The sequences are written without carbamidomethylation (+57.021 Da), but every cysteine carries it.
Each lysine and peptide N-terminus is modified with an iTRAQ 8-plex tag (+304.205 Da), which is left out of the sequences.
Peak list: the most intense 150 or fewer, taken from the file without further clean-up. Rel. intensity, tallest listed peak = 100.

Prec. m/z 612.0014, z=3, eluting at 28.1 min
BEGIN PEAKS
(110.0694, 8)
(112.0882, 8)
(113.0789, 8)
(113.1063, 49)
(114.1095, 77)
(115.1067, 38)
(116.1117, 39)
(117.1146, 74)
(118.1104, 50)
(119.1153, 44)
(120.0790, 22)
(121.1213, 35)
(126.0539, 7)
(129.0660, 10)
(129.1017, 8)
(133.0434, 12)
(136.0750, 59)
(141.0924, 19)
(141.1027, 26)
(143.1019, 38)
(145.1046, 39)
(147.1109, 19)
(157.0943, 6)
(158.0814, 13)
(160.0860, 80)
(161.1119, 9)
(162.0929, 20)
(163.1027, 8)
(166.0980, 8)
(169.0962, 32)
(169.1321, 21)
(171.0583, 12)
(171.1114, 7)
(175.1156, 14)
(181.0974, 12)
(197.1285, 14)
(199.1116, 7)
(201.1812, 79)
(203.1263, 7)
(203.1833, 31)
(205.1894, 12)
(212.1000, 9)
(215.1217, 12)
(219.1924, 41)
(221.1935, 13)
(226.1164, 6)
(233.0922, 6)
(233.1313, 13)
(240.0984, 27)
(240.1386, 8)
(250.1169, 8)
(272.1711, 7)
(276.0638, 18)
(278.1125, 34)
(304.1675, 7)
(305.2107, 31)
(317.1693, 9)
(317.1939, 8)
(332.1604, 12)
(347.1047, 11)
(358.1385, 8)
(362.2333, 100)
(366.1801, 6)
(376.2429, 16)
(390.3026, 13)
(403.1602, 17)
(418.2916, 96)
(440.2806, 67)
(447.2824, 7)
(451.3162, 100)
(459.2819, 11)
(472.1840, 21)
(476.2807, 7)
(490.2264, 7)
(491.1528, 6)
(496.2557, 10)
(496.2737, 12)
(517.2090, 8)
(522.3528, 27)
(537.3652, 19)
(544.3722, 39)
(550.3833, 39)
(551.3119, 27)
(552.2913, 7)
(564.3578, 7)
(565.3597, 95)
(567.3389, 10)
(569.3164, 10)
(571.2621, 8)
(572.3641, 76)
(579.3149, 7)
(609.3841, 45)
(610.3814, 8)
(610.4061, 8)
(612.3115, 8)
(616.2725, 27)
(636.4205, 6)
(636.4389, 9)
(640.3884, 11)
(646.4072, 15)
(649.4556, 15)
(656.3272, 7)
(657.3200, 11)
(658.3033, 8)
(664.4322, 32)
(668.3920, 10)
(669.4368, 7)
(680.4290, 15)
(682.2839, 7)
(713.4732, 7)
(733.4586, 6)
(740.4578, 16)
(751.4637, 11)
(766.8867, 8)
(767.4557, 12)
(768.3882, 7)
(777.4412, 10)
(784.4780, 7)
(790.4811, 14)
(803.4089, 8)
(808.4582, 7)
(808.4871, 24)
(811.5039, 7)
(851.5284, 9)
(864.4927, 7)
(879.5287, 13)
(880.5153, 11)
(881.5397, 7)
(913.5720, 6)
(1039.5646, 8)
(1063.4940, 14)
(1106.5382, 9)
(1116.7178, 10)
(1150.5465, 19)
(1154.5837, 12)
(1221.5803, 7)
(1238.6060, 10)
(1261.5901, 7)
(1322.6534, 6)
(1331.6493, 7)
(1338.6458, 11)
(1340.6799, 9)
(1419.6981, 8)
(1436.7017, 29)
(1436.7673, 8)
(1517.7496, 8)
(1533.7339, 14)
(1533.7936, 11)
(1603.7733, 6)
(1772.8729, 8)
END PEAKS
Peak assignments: 113.1063 [tag reporter] | 114.1095 [tag reporter] | 115.1067 [tag reporter] | 116.1117 [tag reporter] | 117.1146 [tag reporter] | 118.1104 [tag reporter] | 119.1153 [tag reporter] | 121.1213 [tag reporter] | 133.0434 [immonium C(cam)] | 305.2107 [cleaved tag] | 390.3026 [a1] | 418.2916 [b1] | 451.3162 [y1] | 522.3528 [y2] | 537.3652 [a2] | 565.3597 [b2] | 609.3841 [y3] | 636.4389 [a3] | 664.4322 [b3] | 680.4290 [y4] | 733.4586 [b4-18] | 751.4637 [b4] | 777.4412 [y5-18] | 790.4811 [b5-18] | 808.4871 [b5] | 851.5284 [a6] | 879.5287 [b6] | 1039.5646 [b7] | 1154.5837 [b8]
What it could be:
* LFVSGACDASAK | almost certain
Mods: only the fixed ones; Molecular formula: C66[13C]14H132N20[15N]2O24S; Share of listed intensity explained: 35%; Backbone bonds with an ion: 11 of 11; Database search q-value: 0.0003; From protein: Guanine nucleotide-binding protein G(I)/G(S)/G(T) subunit beta-1 (Gnb1, P62874); Position in protein: 198-209

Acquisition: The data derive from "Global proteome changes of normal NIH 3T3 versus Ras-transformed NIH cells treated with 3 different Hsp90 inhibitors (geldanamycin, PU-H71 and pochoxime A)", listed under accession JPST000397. The material is from Mus musculus. The digesting enzyme was trypsin. MS/MS acquired on TripleTOF 5600.